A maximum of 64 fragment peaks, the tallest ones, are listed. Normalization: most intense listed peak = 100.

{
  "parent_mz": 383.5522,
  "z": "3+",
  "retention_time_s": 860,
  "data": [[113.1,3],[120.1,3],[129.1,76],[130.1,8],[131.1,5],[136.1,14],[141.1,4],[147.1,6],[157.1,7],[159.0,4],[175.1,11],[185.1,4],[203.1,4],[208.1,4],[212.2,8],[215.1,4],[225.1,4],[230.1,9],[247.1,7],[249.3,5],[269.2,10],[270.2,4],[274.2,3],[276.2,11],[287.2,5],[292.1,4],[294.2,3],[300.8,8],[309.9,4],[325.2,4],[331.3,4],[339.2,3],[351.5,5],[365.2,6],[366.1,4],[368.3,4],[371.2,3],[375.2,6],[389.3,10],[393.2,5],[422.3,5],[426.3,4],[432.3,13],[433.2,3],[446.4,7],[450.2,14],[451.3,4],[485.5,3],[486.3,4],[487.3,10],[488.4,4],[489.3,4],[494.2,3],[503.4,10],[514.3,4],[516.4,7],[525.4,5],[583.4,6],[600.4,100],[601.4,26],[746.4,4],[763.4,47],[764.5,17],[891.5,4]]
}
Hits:
- VGTKYPNITR [0.99]
Molecular formula: C51H85N15O15
Calculated monoisotopic mass: 1147.6350 Da
Mass error: -0.2 ppm
Bonds covered: 8 of 9
Protein's organism: Ruminiclostridium cellulolyticum
Precursor neutral mass: 1147.635 Da
Order taken from the database: G2-T3
Peak assignments: 600.4 y5; 129.1 a2; 763.4 y6; 601.4 y5 iso1; 764.5 y6 iso1; 136.1 immonium Y; 175.1 y1; 276.2 y2; 389.3 y3; 503.4 y4; 230.1 a3; 300.8 y5(2+); 446.4 y7(2+); 525.4 y9(2+); 891.5 y7; 486.3 y4-NH3; 371.2 y3-H2O

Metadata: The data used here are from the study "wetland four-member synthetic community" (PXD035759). Sample details: organism: Ruminiclostridium cellulolyticum + Desulfovibrio vulgaris + Methanospirillum hungatei + Methanosaeta concilii; strain: H10 + Hildenborough + JF-1 + GP6; material: cells (quad-culture cell pellet); medium: modified VM medium with 10 g/L cellulose. Peptides were generated by digestion with trypsin. Tandem mass spectra were obtained on LTQ Orbitrap Elite by means of HCD fragmentation. The fragment scans are low resolution (about ±0.5 m/z).